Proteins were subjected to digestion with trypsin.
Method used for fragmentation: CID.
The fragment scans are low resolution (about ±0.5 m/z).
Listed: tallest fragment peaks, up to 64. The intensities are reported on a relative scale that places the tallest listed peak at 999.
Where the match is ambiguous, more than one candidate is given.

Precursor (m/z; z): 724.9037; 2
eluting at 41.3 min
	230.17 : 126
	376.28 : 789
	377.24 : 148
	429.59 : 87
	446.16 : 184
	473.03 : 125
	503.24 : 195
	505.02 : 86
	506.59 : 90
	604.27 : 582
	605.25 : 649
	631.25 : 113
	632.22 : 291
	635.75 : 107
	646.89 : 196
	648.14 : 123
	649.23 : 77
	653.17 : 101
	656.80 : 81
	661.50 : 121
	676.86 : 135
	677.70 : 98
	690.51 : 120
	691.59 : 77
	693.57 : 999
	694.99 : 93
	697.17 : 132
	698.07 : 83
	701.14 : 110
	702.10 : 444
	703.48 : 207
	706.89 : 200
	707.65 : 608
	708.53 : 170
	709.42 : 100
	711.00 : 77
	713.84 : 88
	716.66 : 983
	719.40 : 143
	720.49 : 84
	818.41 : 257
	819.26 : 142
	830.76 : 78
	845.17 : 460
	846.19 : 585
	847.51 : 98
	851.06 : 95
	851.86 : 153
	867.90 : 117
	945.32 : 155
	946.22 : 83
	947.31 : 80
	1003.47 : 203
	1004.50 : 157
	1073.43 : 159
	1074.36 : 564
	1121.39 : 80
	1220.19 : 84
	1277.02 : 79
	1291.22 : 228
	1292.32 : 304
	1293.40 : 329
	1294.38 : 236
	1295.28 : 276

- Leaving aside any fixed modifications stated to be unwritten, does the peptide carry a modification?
  Yes. Modification list: a TMT 6/10/11-plex tag on the N-terminus and a TMT 6/10/11-plex tag on K9.

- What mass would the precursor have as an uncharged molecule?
  1447.793 Da, which is the difference m/z − 1.00728 multiplied by 2.

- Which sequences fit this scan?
  (tmt)-SEGQVDVEK(tmt) (0.99)

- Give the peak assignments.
  376.28,y1
604.27,y3
719.40,y4
818.41,y5
1003.47,y7
446.16,b2
503.24,b3
631.25,b4
1073.43,b8
716.66,p-NH3(2+)
377.24,y1+i
720.49,y4+i
819.26,y5+i
1004.50,y7+i

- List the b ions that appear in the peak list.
  b2, b3, b4 and b8.